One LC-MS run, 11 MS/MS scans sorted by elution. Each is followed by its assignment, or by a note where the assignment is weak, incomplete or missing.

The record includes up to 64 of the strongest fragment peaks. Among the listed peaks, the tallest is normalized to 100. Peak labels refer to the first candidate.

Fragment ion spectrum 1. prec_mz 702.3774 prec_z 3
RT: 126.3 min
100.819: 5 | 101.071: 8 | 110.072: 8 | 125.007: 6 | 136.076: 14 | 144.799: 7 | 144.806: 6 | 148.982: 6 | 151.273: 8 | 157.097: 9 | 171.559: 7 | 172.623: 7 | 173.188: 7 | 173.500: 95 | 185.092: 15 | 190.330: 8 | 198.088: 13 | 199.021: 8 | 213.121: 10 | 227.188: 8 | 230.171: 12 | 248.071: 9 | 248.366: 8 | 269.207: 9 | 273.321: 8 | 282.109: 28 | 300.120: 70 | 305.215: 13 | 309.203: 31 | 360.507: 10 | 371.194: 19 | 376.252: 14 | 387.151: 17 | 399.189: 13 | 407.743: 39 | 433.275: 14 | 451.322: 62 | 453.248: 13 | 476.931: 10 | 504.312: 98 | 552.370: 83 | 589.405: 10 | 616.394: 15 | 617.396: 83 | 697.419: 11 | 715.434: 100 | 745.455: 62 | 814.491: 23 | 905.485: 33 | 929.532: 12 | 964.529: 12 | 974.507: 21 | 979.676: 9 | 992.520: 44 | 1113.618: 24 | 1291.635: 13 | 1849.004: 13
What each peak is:
101.071,immonium Q
136.076,immonium Y
157.097,int SP-CO
185.092,int SP
248.071,int C(+57.02)S
282.109,int PSD-H2O
300.120,int PSD
305.215,cleaved tag
376.252,b1
387.151,int SPSD
399.189,int PSDV
433.275,b2
451.322,y1
504.312,b3
552.370,y2
589.405,a4
617.396,b4
697.419,y3-H2O
715.434,y3
745.455,b5
905.485,b6
929.532,y5
964.529,a7
974.507,b7-H2O
992.520,b7
1113.618,y7
1291.635,b10
Sequence: (+304.21)-AGALQC(+57.02)SPSDVYTK(+304.21) (prob. 0.99)

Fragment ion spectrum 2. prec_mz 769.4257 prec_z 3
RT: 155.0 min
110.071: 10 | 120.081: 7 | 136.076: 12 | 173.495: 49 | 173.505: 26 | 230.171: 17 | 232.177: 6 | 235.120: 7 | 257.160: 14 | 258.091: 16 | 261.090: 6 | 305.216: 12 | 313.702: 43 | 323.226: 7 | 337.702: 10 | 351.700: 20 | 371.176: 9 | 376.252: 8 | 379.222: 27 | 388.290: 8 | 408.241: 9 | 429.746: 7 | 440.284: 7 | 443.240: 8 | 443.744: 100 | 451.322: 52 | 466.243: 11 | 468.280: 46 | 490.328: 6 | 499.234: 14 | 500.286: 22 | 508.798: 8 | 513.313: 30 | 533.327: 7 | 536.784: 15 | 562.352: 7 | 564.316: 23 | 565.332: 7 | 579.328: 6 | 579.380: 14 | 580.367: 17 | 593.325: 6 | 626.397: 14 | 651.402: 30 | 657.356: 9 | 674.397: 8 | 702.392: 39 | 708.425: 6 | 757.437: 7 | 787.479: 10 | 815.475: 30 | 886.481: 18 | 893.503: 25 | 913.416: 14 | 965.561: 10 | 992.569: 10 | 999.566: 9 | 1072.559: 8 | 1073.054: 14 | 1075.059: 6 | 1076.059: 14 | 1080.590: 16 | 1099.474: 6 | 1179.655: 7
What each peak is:
110.071,immonium H
305.216,cleaved tag
371.176,int C(+57.02)PI
443.744,b5++
451.322,y1
500.286,b6++
562.352,y2-H2O
580.367,y2
651.402,y3
886.481,b5
999.566,b6
Sequence: (+304.21)-NSHRSLSGC(+57.02)PIAAAEK(+304.21) (prob. 0.80)

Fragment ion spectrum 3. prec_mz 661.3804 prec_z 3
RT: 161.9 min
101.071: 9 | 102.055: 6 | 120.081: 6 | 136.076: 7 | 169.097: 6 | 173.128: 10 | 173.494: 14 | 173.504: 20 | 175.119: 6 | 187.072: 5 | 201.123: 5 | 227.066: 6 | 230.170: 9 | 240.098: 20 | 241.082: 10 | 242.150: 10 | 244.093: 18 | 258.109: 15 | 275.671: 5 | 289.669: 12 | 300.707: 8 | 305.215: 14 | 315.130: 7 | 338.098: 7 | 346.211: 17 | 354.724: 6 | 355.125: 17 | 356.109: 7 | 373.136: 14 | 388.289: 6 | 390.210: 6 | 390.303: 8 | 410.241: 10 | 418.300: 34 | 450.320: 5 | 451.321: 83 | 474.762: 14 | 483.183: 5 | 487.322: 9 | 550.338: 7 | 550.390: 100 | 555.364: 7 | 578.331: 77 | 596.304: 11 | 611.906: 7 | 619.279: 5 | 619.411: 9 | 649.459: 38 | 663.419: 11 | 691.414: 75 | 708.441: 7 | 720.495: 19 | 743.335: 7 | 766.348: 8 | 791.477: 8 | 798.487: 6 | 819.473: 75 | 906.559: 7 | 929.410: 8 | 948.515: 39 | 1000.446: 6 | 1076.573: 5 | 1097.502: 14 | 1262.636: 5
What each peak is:
101.071,immonium Q
102.055,immonium E
187.072,int DA
240.098,int QE-H2O
242.150,int LQ
244.093,int QD
258.109,int QE
305.215,cleaved tag
315.130,int QDA
355.125,int EQD-H2O
373.136,int EQD
390.303,a1
418.300,b1
451.321,y1
550.338,a2
550.390,y2
578.331,b2
649.459,y3
663.419,a3
691.414,b3
720.495,y4
791.477,a4
819.473,b4
906.559,y6
948.515,b5
1076.573,b6
1262.636,b8
Sequence: (+304.21)-LC(+57.02)LQEQDAAVVK(+304.21) (prob. 0.99)

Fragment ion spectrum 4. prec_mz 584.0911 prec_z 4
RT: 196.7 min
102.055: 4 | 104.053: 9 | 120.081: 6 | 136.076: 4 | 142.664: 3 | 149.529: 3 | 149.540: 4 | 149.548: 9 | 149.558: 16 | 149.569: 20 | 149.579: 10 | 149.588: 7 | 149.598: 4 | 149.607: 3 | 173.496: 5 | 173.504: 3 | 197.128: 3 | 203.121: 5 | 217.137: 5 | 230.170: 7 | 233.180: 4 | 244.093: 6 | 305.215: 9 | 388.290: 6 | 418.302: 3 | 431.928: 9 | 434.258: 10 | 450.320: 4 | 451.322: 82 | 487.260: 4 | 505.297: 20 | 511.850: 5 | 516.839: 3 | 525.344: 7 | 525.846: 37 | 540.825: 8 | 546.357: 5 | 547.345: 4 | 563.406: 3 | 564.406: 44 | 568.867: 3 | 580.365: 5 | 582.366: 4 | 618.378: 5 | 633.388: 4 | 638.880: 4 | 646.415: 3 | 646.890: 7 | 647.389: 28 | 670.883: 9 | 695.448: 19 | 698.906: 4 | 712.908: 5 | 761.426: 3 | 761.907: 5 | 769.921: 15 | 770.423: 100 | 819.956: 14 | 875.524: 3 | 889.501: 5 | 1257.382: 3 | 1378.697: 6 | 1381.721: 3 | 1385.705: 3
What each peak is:
102.055,immonium E
104.053,immonium M
244.093,int NE
305.215,cleaved tag
434.258,b1
451.322,y1
505.297,b2
516.839,b4-H2O++
525.846,b4++
564.406,y2
618.378,b3
638.880,b6-NH3++
647.389,b6++
695.448,y3
712.908,b7++
761.907,b8-NH3++
770.423,b8++
819.956,b9++
Sequence: (+304.21)-EALK(+304.21)NEMDVMIK(+304.21) (prob. 0.99)

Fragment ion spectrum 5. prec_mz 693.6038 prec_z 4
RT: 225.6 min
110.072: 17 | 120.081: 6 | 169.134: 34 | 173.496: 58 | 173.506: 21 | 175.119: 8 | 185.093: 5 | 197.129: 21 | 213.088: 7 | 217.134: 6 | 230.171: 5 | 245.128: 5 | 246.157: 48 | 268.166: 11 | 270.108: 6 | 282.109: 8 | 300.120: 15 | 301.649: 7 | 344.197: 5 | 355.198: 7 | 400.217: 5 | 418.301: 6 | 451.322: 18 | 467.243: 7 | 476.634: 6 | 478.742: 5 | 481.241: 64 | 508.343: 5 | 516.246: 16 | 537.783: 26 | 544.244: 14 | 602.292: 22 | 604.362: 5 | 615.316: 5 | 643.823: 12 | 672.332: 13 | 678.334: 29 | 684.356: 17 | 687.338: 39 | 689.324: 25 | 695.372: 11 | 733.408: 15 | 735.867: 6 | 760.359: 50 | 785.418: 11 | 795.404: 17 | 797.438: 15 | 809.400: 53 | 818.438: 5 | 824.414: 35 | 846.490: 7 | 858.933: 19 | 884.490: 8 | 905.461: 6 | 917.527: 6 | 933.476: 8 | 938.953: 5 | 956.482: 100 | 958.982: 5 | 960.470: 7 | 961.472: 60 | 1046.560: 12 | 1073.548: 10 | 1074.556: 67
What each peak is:
110.072,immonium H
120.081,immonium F
169.134,int VP-CO
175.119,y1
185.093,int SP
197.129,int VP
213.088,int PD
217.134,int PF-CO
245.128,int PF
246.157,y2
268.166,int PVA
282.109,int PDS-H2O
300.120,int PDS
301.649,y6++
344.197,int PFV
355.198,int PVAS
478.742,y10++
481.241,b5++
537.783,b6++
544.244,int PDSPF
602.292,y6
643.823,b8++
687.338,b9++
689.324,y7
695.372,b3
735.867,b10++
760.359,y8
809.400,b11++
824.414,b4
858.933,b12++
933.476,a5
956.482,y10
961.472,b5
1046.560,a6
1074.556,b6
Sequence: (+304.21)-FNEEHIPDSPFVVPVASPSGDAR (prob. 0.99)

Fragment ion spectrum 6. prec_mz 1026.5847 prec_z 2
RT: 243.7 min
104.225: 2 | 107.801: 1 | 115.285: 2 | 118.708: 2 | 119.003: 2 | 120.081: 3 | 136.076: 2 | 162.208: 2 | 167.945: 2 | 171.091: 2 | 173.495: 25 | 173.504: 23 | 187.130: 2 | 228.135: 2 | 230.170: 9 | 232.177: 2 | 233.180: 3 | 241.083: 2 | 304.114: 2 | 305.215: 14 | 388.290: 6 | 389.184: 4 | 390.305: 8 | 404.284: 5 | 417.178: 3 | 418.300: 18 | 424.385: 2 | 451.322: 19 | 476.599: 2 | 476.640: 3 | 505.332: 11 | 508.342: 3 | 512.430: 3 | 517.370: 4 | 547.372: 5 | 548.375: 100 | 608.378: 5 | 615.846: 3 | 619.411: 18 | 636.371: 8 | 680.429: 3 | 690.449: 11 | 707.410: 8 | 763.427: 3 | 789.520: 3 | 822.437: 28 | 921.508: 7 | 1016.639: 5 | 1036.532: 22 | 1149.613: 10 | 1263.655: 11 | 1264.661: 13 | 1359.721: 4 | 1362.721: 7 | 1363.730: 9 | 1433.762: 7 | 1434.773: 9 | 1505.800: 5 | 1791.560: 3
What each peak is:
228.135,int LN
305.215,cleaved tag
390.305,a1
417.178,int MADV
418.300,b1
451.322,y1
505.332,b2
548.375,y2
608.378,a3
619.411,y3
636.371,b3
690.449,y4
707.410,b4
789.520,y5
822.437,b5
921.508,b6
1016.639,y7
1036.532,b7
1149.613,b8
1263.655,b9
1264.661,b9 M+1
1362.721,b10
1363.730,b10 M+1
1433.762,b11
1434.773,b11 M+1
Sequence: (+304.21)-ISMADVDLNVAAPK(+304.21) (prob. 0.99)

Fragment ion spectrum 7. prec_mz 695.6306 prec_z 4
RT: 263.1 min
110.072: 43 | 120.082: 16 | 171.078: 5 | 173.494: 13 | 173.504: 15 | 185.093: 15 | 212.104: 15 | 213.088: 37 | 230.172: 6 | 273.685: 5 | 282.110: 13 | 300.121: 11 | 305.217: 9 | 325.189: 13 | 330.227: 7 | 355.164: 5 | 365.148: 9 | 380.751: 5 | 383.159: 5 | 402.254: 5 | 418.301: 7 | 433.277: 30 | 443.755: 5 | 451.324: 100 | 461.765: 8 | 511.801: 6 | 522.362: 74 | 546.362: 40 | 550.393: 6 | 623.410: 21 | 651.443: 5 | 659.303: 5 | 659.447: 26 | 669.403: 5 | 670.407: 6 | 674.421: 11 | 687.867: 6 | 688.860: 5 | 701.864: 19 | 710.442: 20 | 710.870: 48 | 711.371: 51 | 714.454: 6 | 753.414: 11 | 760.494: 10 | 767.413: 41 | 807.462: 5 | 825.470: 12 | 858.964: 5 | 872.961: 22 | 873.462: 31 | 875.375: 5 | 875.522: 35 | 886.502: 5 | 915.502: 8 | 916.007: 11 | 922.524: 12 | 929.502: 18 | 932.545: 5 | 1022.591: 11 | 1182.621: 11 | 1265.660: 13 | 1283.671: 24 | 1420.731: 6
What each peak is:
110.072,immonium H
120.082,immonium F
185.093,int PD-CO
212.104,int PN
213.088,int PD
282.110,int PDS-H2O
300.121,int PDS
305.217,cleaved tag
325.189,int LPN
433.277,b1
451.324,y1
461.765,y6++
522.362,y2
546.362,b2
623.410,y3
659.447,b3
701.864,b9-H2O++
710.442,y4
710.870,b9++
711.371,b9++ M+1
760.494,b4
767.413,b10++
807.462,y5-H2O
825.470,y5
872.961,b12++
873.462,b12++ M+1
875.522,b5
922.524,y6
929.502,b13++
1022.591,b6
1182.621,b7
1265.660,b8-H2O
1283.671,b8
1420.731,b9
Sequence: (+304.21)-QLLTDFC(+57.02)THLPNLPDSTAK(+304.21) (prob. 0.99)

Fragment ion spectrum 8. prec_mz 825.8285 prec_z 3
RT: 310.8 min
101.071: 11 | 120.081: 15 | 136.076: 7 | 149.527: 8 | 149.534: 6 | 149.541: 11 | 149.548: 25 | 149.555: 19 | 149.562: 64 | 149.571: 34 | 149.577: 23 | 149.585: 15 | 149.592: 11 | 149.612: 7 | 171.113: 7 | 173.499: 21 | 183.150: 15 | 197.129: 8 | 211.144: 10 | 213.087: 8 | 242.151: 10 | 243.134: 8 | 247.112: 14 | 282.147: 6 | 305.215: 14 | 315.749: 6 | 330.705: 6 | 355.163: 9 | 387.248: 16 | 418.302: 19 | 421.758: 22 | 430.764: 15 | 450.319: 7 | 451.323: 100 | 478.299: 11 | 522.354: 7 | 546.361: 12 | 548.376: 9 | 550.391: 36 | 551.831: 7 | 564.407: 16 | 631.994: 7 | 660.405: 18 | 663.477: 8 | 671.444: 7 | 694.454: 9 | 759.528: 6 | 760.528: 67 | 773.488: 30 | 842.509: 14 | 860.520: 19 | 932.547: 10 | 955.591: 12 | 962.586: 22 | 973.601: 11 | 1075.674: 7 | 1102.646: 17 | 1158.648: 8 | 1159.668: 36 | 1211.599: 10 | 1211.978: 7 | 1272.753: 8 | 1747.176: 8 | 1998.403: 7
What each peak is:
101.071,immonium Q
171.113,int GL
183.150,int PI-CO
211.144,int PI
213.087,int DP
242.151,int LQ
243.134,int LE
305.215,cleaved tag
418.302,b1
451.323,y1
546.361,b2
550.391,y2
660.405,b3
663.477,y3
760.528,y4
773.488,b4
842.509,b5-H2O
860.520,b5
955.591,b6-H2O
962.586,y6
973.601,b6
1075.674,y7
1102.646,b7
1159.668,b8
1272.753,b9
Sequence: (+304.21)-LQNLSLEGLQLSDPIVK(+304.21) (prob. 0.99)

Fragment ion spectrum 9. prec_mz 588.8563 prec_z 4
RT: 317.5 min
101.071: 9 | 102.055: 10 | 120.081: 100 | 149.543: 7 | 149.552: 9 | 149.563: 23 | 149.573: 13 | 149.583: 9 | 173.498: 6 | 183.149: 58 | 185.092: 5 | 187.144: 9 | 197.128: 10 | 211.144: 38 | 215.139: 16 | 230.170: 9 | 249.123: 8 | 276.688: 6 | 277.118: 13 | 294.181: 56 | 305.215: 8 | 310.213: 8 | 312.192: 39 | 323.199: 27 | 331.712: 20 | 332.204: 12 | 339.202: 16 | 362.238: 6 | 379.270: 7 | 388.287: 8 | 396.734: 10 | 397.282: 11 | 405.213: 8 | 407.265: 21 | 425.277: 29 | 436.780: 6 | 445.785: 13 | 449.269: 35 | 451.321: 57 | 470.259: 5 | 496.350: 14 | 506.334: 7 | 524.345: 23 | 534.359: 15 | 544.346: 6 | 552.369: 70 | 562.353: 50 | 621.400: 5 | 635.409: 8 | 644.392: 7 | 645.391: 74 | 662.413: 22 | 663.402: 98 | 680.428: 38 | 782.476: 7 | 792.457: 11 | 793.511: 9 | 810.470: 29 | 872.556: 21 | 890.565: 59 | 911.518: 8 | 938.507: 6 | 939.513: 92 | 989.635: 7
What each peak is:
101.071,immonium Q
102.055,immonium E
120.081,immonium F
183.149,int PL-CO
187.144,int LT-CO
197.128,int VP
211.144,int PL
215.139,int LT
249.123,int TF
276.688,y2++
277.118,int FE
294.181,int PLT-H2O
305.215,cleaved tag
310.213,int LVP
312.192,int PLT
331.712,y3-H2O++
332.204,y3-NH3++
339.202,int PIQ
362.238,b1
425.277,int PLTL
436.780,y5-H2O++
445.785,y5++
449.269,b2
451.321,y1
524.345,int PLTLV
534.359,a3
544.346,b3-H2O
552.369,y2
562.353,b3
621.400,int PLTLVP
635.409,a4
645.391,b4-H2O
662.413,y3-H2O
663.402,b4
680.428,y3
782.476,a5
792.457,b5-H2O
793.511,y4
810.470,b5
872.556,y5-H2O
890.565,y5
911.518,a6
939.513,b6
989.635,y6
Sequence: (+304.21)-GSLTFEPLTLVPIQTK(+304.21) (prob. 0.99)

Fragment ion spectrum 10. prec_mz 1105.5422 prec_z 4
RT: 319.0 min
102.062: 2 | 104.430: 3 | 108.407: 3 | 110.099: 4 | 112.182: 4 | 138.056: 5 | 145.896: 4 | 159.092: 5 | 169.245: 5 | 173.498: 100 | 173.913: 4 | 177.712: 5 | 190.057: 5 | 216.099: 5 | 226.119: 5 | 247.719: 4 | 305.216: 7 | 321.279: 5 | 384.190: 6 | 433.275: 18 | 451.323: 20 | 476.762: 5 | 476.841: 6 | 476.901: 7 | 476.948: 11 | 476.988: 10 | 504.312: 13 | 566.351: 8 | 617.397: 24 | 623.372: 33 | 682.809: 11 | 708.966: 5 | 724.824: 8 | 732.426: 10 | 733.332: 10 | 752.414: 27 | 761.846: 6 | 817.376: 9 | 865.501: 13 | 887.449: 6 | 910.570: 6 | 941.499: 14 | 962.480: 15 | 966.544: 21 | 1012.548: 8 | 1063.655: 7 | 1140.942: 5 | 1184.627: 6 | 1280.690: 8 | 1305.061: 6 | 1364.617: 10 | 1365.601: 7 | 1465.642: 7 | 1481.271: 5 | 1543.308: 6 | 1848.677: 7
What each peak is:
159.092,immonium W
216.099,int SQ
226.119,int PQ
305.216,cleaved tag
384.190,int PQGT
433.275,b1
451.323,y1
504.312,b2
566.351,y2
617.397,b3
623.372,y3
732.426,b4
752.414,y4
865.501,y5
941.499,y15++
962.480,b6
966.544,y6
1364.617,b9
Sequence: (+304.21)-QAIDDDC(+57.02)NQTGQMTAGLLDWPQGTFASQVTLEGDK(+304.21) (prob. 0.90)

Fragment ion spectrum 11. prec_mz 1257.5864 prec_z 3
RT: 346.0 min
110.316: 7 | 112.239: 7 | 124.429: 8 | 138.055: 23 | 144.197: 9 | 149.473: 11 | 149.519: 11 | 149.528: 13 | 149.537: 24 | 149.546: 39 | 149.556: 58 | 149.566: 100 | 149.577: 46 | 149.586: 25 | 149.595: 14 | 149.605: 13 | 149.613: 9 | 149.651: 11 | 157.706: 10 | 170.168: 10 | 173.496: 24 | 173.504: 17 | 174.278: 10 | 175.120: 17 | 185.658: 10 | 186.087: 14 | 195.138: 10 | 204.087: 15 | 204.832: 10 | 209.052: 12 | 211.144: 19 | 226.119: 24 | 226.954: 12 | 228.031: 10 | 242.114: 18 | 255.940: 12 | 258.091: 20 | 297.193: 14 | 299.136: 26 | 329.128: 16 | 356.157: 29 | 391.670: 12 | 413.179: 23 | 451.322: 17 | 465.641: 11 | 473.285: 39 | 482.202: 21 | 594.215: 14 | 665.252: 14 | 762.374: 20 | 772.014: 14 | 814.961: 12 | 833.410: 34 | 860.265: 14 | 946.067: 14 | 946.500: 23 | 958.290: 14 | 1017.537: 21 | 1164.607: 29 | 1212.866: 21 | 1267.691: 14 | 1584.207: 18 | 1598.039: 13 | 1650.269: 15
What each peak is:
175.120,y1
186.087,int AGG
226.119,int PAG
242.114,b3
299.136,b4
329.128,int PC(+57.02)A
356.157,b5
413.179,b6
473.285,y4
482.202,b7-H2O
762.374,y7
833.410,y8
946.500,y9
1017.537,y10
1164.607,y11
Sequence: (+42.01)-AAGGGGSYDPLAPAGVPC(+57.02)AFSPDSQAYFALASSDGQLR (prob. 0.90)

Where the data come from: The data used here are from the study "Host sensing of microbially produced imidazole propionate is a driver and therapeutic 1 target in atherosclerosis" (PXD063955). Species sampled: Mus musculus. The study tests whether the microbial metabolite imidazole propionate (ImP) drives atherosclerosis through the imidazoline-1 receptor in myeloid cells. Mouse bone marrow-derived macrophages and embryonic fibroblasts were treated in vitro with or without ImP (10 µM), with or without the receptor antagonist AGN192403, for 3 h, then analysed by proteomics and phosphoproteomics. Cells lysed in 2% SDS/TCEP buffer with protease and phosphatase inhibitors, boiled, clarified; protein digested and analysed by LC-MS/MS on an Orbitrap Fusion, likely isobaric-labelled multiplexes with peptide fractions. Peptides were produced with trypsin as the protease. Acquisition details: instrument Orbitrap Fusion, fragmentation HCD.